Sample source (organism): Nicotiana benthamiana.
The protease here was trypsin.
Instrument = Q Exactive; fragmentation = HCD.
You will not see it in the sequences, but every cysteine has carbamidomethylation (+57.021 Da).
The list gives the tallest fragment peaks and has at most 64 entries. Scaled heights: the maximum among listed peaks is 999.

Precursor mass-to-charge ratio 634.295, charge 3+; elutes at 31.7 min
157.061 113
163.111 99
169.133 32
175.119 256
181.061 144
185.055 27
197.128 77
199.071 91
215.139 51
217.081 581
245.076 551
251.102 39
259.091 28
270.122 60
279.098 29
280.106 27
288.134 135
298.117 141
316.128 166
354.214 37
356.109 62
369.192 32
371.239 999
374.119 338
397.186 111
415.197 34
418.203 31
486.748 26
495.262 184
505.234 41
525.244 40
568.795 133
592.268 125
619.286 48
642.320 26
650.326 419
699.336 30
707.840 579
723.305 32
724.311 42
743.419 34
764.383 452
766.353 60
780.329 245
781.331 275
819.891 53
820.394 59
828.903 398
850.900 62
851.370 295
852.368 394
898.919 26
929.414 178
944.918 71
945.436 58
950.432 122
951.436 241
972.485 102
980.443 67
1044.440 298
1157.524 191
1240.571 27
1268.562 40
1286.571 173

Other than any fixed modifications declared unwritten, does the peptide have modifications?
The answer is no.

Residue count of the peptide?
Length: 15 residues.

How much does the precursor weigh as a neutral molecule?
M = (m/z − 1.00728) × 3 = 1899.863 Da.

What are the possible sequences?
* DEEIDYFPSRYDPVR | near certain

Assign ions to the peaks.
175.119 -> y1, 371.239 -> y3, 495.262 -> y8 2+, 568.795 -> y9 2+, 650.326 -> y10 2+, 707.840 -> y11 2+, 764.383 -> y12 2+, 828.903 -> y13 2+, 245.076 -> b2, 374.119 -> b3, 354.214 -> y3-NH3, 972.485 -> y8-NH3, 486.748 -> y8-NH3 2+, 819.891 -> y13-H2O 2+, 820.394 -> y13-NH3 2+, 356.109 -> b3-H2O, 217.081 -> a2, 169.133 -> int. PV-CO, 197.128 -> int. PV, 251.102 -> int. DY-CO, 259.091 -> int. EE, 279.098 -> int. DY, 619.286 -> int. PSRYD

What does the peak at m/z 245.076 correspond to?
The peak at m/z 245.076 is the ion b2, which here means the first 2 residues (DE), charge 1+.

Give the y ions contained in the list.
y1, y3, y8, y9, y10, y11, y12 and y13.

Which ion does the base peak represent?
m/z: 371.239 | Ion: y3 | Description: the last 3 residues (PVR), charge 1+